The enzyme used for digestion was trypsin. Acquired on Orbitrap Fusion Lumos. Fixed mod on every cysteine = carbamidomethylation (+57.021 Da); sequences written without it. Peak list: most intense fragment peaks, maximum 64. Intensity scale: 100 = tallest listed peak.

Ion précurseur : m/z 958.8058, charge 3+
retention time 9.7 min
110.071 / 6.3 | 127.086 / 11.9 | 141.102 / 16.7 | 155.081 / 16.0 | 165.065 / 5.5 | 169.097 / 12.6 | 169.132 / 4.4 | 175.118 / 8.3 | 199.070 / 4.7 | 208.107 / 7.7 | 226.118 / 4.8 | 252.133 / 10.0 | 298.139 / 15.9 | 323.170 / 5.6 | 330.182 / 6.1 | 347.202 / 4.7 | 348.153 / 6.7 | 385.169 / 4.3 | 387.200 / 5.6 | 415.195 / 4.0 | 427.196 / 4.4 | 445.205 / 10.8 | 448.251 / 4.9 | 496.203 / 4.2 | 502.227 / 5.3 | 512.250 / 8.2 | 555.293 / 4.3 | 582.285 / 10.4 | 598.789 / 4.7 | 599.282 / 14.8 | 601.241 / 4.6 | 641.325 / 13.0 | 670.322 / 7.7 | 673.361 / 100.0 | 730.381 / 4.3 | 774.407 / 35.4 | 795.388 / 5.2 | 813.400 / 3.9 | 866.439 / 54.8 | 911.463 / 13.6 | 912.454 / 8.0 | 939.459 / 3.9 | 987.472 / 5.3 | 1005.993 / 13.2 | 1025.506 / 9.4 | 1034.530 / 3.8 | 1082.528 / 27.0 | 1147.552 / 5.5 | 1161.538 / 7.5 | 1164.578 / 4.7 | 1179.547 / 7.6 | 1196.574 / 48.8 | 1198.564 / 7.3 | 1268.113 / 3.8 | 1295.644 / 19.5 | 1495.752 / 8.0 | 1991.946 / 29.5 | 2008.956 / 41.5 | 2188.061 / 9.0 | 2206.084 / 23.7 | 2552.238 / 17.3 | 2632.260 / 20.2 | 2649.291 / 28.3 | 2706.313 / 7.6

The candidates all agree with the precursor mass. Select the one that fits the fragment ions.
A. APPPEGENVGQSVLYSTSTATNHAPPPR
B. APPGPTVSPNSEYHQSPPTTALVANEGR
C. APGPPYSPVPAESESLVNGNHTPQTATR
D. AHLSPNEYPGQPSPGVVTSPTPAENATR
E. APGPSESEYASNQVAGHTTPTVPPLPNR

C.

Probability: 0.99
Assignments:
- y6, 673.361
- b9, 866.439
- y11, 1196.574
- y19, 2008.956
- y7, 774.407
- y19-NH3, 1991.946
- y25, 2649.291
- y10, 1082.528
- y25-NH3, 2632.260
- y12, 1295.644
- y24, 2552.238
- a2, 141.102
- internal PG, 155.081
- internal PAE, 298.139
- internal PGPPYS, 599.282
- y8, 911.463
- internal PPYSPV, 641.325
- b2, 169.097
- internal PG-CO, 127.086
- internal PPYS, 445.205
- internal PGP, 252.133
- y9, 1025.506
- y21-NH3, 2188.061
- y1, 175.118
- internal PGPPY, 512.250
- y14, 1495.752
- b7, 670.322
- b3-H2O, 208.107
- y26, 2706.313
- y11-NH3, 1179.547
- internal PYS, 348.153
- imm(H), 110.071
- y3-NH3, 330.182
- b4, 323.170
- y4, 448.251
- b3, 226.118
- y3, 347.202
- y11++, 598.789
- internal PAESES, 601.241
- internal PAES, 385.169
- internal GPPY, 415.195
- y24-NH3++, 1268.113
- b11, 1034.530